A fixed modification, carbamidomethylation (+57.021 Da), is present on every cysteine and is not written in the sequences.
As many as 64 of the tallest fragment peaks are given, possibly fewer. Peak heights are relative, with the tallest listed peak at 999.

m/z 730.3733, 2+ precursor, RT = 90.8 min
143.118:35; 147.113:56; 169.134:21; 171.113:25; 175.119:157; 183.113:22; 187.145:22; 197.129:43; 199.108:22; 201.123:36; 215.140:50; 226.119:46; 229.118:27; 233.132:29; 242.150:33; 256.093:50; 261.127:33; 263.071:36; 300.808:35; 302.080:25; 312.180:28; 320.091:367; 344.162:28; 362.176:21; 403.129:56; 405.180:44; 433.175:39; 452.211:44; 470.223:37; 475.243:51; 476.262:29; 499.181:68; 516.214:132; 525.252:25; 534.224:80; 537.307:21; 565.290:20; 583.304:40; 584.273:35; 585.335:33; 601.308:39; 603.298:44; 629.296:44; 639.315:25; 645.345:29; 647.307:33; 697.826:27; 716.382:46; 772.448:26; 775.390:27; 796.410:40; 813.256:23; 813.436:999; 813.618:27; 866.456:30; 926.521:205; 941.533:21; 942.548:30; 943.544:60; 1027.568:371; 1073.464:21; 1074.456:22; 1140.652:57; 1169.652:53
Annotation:
175.119	y1 +R
312.180	y2 +H
475.243	y3 +Y
645.345	y5 +GI
716.382	y6 +A
813.436	y7 +P
926.521	y8 +L
1027.568	y9 +T
1140.652	y10 +I
320.091	b3 +GDM[Oxidation]
433.175	b4 +I
534.224	b5 +T
647.307	b6 +L
796.410	y7-NH3
256.093	b3-CH4SO
302.080	b3-H2O
470.223	b5-CH4SO
516.214	b5-H2O
583.304	b6-CH4SO
629.296	b6-H2O
405.180	a4
143.118	internal GI-CO
171.113	internal GI
187.145	internal IT-CO
197.129	internal IT-H2O
215.140	internal IT
226.119	internal PAG
233.132	internal M[Oxidation]I-CO
242.150	internal AGI
261.127	internal M[Oxidation]I
263.071	internal DM[Oxidation]
344.162	internal M[Oxidation]IT-H2O
362.176	internal M[Oxidation]IT
Rank 1: GDM[Oxidation]ITLPAGIYHR
Confidence in the match: 99%
Modifications: oxidation on M3 | Chemical formula: C64H102N18O19S | Monoisotopic mass: 1458.7289 Da | Precursor error: +2.1 ppm | Measured neutral mass: 1458.732 Da | Stretches of unproven order: G1-M3, G9-I10

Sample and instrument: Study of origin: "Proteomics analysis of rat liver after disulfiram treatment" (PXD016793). Taxonomy: Rattus norvegicus. The protease here was trypsin. Recorded with HCD fragmentation (instrument: Q Exactive).